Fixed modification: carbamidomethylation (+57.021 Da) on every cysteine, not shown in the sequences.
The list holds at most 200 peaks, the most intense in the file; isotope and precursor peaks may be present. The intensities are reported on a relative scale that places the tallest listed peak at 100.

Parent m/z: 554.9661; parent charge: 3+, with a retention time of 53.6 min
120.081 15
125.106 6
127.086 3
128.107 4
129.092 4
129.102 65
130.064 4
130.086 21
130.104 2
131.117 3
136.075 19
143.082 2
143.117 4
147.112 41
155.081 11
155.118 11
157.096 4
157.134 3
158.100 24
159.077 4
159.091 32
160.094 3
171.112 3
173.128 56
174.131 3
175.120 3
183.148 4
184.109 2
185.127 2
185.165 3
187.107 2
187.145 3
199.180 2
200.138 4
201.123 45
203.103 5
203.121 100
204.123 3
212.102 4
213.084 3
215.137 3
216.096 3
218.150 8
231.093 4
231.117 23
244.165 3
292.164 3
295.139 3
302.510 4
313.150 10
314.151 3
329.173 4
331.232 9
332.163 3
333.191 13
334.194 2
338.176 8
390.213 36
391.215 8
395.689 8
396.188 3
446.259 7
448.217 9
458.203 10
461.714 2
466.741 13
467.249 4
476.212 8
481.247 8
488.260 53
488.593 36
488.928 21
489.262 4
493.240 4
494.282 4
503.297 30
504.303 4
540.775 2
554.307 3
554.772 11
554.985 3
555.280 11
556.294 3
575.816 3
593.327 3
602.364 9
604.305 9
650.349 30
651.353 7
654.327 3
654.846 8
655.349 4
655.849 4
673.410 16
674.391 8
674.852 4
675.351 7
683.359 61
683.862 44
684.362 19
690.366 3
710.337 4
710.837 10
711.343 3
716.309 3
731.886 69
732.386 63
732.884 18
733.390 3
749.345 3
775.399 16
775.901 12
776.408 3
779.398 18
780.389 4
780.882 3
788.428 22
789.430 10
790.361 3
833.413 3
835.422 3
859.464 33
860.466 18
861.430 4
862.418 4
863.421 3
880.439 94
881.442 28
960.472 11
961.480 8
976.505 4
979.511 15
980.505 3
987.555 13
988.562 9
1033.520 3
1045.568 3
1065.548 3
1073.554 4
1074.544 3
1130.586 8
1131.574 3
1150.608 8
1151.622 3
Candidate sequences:
  LSPGGTYKADAVIGWK - high, 99%
PTMs: none | Monoisotopic mass: 1661.8777 Da | Intensity explained: 60% | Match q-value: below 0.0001 | Protein: Apolipophorins (100120378, A0A7M7G5E8) | Protein's organism: Nasonia vitripennis | Observed mass: 1661.876 Da | Order not shown by the fragments: G5-T6
Marked peaks:
127.086	internal PG-CO
129.102	y1-H2O+
130.086	y1-NH3+
130.104	y1-H2O+ M+1
136.075	immonium Y
143.117	internal AV-CO
147.112	y1+
155.081	internal PG
159.077	internal GT
159.091	immonium W
160.094	immonium W M+1
171.112	internal AV
173.128	a2+
174.131	a2+ M+1
200.138	internal KA
201.123	b2+
212.102	internal PGG
216.096	internal GGT
292.164	internal YK
313.150	internal PGGT
314.151	internal PGGT M+1
333.191	y2+
334.194	y2+ M+1
390.213	y3+
391.215	y3+ M+1
476.212	internal PGGTY
488.260	y14+++
488.593	y14+++ M+1
488.928	y14+++ M+2
489.262	y14+++ M+3
494.282	y9++
503.297	y4+
504.303	y4+ M+1
575.816	y10++
602.364	y5+
604.305	internal PGGTYK
654.846	y12++
655.349	y12++ M+1
655.849	y12++ M+2
673.410	y6+
674.852	y13-NH3++
683.359	y13++
683.862	y13++ M+1
684.362	y13++ M+2
731.886	y14++
732.386	y14++ M+1
732.884	y14++ M+2
733.390	y14++ M+3
775.399	y15++
775.901	y15++ M+1
776.408	y15++ M+2
788.428	y7+
789.430	y7+ M+1
859.464	y8+
860.466	y8+ M+1
987.555	y9+
988.562	y9+ M+1
1150.608	y10+
Further peaks fit a co-eluting peptide: MVTEGFDLAK, charge 2, m/z 555.78; its peaks: y2+ 218.150, b2+ 231.117, y3+ 331.232, b3+ 332.163, y4+ 446.259, y5+ 593.327, y6+ 650.349, y8+ 880.439, y9+ 979.511

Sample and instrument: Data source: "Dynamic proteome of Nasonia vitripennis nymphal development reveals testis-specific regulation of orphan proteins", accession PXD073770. Organism(s): Nasonia vitripennis. Enzyme used for proteolysis: trypsin. Instrument | Q Exactive HF.